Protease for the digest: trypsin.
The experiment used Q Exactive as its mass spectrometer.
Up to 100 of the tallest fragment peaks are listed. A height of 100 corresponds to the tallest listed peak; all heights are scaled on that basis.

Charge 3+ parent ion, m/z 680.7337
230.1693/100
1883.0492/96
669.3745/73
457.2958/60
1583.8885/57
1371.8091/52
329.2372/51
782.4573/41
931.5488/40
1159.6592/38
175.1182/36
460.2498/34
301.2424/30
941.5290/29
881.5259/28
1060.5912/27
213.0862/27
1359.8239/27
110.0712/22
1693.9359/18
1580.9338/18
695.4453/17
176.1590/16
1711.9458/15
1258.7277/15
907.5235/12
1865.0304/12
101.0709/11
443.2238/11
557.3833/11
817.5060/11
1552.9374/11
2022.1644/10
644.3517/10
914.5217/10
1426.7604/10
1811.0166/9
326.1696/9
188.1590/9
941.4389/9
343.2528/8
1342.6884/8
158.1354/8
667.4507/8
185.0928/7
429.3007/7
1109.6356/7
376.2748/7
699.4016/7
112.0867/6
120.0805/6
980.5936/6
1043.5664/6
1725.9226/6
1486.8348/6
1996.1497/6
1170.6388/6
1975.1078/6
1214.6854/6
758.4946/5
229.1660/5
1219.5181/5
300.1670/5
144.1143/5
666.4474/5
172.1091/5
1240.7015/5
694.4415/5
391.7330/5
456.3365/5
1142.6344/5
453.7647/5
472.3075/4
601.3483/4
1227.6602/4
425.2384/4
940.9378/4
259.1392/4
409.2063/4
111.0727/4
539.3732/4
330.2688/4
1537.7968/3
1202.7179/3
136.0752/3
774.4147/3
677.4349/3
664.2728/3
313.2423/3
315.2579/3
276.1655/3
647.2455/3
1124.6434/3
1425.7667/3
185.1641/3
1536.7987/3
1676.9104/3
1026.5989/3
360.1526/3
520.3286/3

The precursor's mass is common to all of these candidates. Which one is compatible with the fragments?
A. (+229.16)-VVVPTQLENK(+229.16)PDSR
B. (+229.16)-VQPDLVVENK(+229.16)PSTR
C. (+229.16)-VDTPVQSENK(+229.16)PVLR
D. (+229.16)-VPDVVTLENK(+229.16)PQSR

Which one? B, (+229.16)-VQPDLVVENK(+229.16)PSTR. Matches among the b and y ions: 3 for A, 20 for B, 3 for C and 3 for D.

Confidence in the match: 0.99
Peak identities: 101.0709 imm(Q) | 112.0867 imm(R-NH3) | 175.1182 y1 | 185.0928 int PS | 213.0862 int PD | 230.1693 intact tag | 259.1392 y2-NH3 | 276.1655 y2 | 301.2424 a1 | 326.1696 int PDL | 329.2372 b1 | 425.2384 int PDLV | 429.3007 a2 | 443.2238 y4-NH3 | 457.2958 b2 | 460.2498 y4 | 472.3075 int NK(+229.16) | 601.3483 int ENK(+229.16) | 669.3745 b4 | 782.4573 b5 | 817.5060 y5 | 881.5259 b6 | 914.5217 y6-NH3 | 931.5488 y6 | 980.5936 b7 | 1043.5664 y7-NH3 | 1060.5912 y7 | 1109.6356 b8 | 1142.6344 y8-NH3 | 1159.6592 y8 | 1258.7277 y9 | 1371.8091 y10 | 1486.8348 y11 | 1552.9374 a10 | 1580.9338 b10 | 1583.8885 y12 | 1693.9359 y13-H2O | 1711.9458 y13